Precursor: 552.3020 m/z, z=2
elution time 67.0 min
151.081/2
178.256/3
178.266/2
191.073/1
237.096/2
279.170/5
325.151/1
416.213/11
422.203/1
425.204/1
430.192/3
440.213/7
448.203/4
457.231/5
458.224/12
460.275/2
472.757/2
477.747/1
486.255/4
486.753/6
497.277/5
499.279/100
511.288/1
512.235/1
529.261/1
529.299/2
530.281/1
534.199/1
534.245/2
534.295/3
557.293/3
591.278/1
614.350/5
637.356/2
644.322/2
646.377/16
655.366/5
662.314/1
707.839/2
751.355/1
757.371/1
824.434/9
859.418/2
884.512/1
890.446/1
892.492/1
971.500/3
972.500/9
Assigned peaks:
416.213: internal STNL
440.213: b5-H2O
458.224: b5
460.275: y4
529.299: y5-H2O
530.281: y5-NH3
557.293: b6
644.322: b7
646.377: y6
859.418: b9
972.500: b10
Interpretation: ETAGVVSTNLI
Certainty: 99%
Modifications: none | Chemical formula: C47H82N12O18 | Calculated monoisotopic mass: 1102.5870 Da | Explained intensity: 26% | Organism: Homo sapiens

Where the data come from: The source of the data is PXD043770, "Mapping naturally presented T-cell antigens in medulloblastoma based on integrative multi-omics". Organism(s): Homo sapiens. Immunopeptidomics atlas of medulloblastoma: HLA class I and class II peptides were immunoprecipitated from tumors of patients and sequenced by LC-MS/MS to find tumor-associated antigens, compared against a benign immunopeptidome database and integrated with transcriptomic and epigenetic data. Each tumor gives HLA class I and, for some, class II eluates, often with repeated injections. Digestion protocol: none (no protease). Acquired on Orbitrap Fusion Lumos with CID.